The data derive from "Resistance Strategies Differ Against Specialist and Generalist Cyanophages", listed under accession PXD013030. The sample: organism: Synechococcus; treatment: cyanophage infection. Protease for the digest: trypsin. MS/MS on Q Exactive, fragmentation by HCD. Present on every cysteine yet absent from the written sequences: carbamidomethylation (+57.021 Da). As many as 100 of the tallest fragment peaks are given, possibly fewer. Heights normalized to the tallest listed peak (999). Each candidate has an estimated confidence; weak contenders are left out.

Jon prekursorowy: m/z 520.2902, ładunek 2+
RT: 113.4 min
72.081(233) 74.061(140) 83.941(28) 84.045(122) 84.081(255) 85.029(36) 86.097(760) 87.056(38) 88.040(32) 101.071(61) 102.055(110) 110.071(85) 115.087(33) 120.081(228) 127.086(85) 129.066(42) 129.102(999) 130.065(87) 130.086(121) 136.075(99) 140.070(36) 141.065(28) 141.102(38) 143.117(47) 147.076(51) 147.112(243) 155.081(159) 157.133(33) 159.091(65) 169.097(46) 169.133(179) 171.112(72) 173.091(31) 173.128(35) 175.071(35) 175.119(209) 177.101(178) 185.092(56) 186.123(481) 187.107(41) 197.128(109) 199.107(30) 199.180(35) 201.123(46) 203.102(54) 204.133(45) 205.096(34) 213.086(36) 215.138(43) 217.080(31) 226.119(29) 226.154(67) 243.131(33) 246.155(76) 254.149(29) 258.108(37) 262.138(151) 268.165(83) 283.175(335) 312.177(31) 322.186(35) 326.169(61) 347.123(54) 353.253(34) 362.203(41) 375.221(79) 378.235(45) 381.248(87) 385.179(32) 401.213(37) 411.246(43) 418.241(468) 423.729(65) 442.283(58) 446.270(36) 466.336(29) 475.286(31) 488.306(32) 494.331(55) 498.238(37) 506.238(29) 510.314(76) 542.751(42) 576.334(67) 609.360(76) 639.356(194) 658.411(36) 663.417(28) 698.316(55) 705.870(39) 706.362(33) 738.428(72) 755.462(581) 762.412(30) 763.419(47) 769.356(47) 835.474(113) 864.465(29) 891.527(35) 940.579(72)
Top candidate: GFPVEVVHR
Match confidence: 90%
Formula: C48H74N14O12; Explained intensity: 22%; Bond coverage: 7 of 8
Fragment matches: imm(V) at 72.081, imm(E-H2O) at 84.045, imm(E) at 102.055, imm(H) at 110.071, imm(F) at 120.081, y1 at 175.119, a2 at 177.101, b2 at 205.096, y2 at 312.177, b4 at 401.213, y3 at 411.246, y7++ at 418.241, y4 at 510.314, y5 at 639.356, y6 at 738.428, y7 at 835.474